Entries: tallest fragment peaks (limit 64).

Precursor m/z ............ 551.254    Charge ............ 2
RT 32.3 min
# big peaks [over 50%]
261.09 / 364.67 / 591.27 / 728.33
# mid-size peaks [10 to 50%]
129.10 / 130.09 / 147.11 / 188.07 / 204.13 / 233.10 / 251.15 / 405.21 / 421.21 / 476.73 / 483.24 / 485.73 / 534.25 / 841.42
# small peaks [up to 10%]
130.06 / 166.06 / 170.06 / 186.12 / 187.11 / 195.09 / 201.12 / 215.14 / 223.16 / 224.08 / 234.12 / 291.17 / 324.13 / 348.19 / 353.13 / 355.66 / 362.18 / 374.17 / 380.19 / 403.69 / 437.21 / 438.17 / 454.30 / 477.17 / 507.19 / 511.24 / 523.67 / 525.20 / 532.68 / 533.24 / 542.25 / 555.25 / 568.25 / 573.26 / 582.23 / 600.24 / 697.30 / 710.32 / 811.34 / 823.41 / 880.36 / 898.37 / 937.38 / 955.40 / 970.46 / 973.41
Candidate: MELHGEGGSGK
Reliability: 0.99
Next best: nothing close
Mods: none
Elemental formula: C44H72N14O17S
Monoisotopic mass: 1100.4921 Da
Bonds covered: 10 of 10
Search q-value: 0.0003
Source protein: Small ribosomal subunit protein eS1 (LOC113498677, A0A7E5W2S7)
Protein positions: 232-242
Precursor neutral mass: 1100.493 Da
What each peak is:
- 129.10: y1-H2O
- 130.09: y1-NH3
- 147.11: y1
- 186.12: y2-H2O
- 187.11: y2-NH3
- 195.09: internal-HG
- 204.13: y2
- 223.16: internal-LH-CO
- 233.10: a2
- 251.15: internal-LH
- 261.09: b2
- 291.17: y3
- 324.13: internal-HGE
- 348.19: y4
- 355.66: y8-H2O^2+
- 362.18: internal-ELH-H2O
- 364.67: y8^2+
- 374.17: b3
- 380.19: internal-ELH
- 405.21: y5
- 421.21: y9^2+
- 437.21: internal-ELHG
- 476.73: y10-H2O^2+
- 483.24: a4
- 485.73: y10^2+
- 511.24: b4
- 534.25: y6
- 542.25: parent-H2O^2+
- 568.25: b5
- 573.26: y7-H2O
- 591.27: y7
- 697.30: b6
- 710.32: y8-H2O
- 728.33: y8
- 811.34: b8
- 823.41: y9-H2O
- 841.42: y9
- 880.36: b9-H2O
- 898.37: b9
- 937.38: b10-H2O
- 955.40: b10
- 970.46: y10

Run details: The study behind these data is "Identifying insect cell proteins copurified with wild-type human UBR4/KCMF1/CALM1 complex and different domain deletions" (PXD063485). The sample originates from Trichoplusia ni. Sample details: strain: High Five cells; material: purified recombinant human UBR4/KCMF1/CALM1 complex with copurified insect proteins; extract: HisTrap affinity and size-exclusion purification. Digestion: trypsin. Setup: Orbitrap Exploris 480, HCD.